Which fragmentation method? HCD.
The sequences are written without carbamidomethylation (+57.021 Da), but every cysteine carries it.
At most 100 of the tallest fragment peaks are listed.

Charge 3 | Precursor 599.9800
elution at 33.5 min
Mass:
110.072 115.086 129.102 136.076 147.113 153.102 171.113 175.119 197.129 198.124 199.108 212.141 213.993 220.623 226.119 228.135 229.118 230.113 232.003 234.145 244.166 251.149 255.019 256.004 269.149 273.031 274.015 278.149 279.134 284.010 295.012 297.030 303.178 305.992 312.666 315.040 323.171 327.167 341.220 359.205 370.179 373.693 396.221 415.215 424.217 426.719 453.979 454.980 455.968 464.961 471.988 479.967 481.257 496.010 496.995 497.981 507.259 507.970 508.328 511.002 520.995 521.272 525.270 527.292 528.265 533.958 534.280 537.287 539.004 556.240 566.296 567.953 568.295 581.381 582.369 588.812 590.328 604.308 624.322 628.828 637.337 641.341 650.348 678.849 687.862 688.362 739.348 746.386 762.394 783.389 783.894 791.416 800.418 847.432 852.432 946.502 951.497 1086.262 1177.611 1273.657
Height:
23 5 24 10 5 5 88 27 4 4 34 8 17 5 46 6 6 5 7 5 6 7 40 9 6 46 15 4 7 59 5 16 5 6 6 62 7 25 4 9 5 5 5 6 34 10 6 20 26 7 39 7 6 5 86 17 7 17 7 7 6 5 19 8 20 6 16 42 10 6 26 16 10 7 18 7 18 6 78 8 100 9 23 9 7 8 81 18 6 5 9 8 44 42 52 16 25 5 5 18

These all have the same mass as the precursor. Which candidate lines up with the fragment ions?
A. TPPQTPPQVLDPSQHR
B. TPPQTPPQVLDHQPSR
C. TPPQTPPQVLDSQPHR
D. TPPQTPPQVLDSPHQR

Candidate D. Count the b and y ions that match: 19 for A, 19 for B, 20 for C and 22 for D.

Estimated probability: 0.99
Annotated peaks: 110.072 [imm H]; 171.113 [a2]; 175.119 [y1]; 198.124 [int PQ-CO]; 199.108 [b2]; 220.623 [y3^2]; 226.119 [int PQ]; 228.135 [int QV]; 229.118 [int LD]; 230.113 [int QT]; 269.149 [y4^2]; 278.149 [b3-H2O]; 303.178 [y2]; 312.666 [y5^2]; 323.171 [int PPQ]; 327.167 [int PQT]; 341.220 [int QVL]; 370.179 [y6^2]; 424.217 [b4]; 426.719 [y7^2]; 507.259 [b5-H2O]; 521.272 [int PPQTP]; 525.270 [b5]; 537.287 [y4]; 566.296 [y15^3]; 588.812 [y10^2]; 604.308 [b6-H2O]; 624.322 [y5]; 628.828 [y11-NH3^2]; 637.337 [y11^2]; 650.348 [int PPQVLD]; 678.849 [y12-H2O^2]; 687.862 [y12^2]; 688.362 [y12^2 isotope]; 739.348 [y6]; 791.416 [y14-H2O^2]; 800.418 [y14^2]; 847.432 [b8]; 852.432 [y7]; 946.502 [b9]; 951.497 [y8]; 1273.657 [y11]